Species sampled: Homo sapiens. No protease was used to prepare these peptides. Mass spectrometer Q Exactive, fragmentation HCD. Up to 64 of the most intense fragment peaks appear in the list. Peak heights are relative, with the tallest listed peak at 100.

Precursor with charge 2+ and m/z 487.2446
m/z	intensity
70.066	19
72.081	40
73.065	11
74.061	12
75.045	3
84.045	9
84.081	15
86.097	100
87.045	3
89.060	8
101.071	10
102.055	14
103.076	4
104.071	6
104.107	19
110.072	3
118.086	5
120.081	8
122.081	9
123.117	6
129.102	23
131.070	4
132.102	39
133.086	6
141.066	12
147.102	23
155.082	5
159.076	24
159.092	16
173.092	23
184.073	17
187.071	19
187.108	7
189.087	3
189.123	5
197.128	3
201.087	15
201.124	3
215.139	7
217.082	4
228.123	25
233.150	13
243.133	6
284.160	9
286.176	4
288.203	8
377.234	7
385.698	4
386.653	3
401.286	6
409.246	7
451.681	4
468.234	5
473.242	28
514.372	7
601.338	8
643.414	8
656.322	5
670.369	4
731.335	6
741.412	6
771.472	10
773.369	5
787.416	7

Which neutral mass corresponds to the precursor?
972.475 Da; that is (m/z − 1.00728) times 2.

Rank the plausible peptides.
GEWKPPM[+15.9949]I [almost certain]

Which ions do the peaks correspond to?
132.102 y(1), 473.242 y(4), 601.338 y(5), 787.416 y(6), 187.071 b(2), 215.139 y(2)-CH4SO, 409.246 y(4)-CH4SO, 385.698 y(6)-NH3^2, 159.076 a(2), 70.066 P immonium, 84.045 E-H2O immonium, 84.081 K-NH3 immonium, 86.097 L/I immonium, 102.055 E immonium, 159.092 W immonium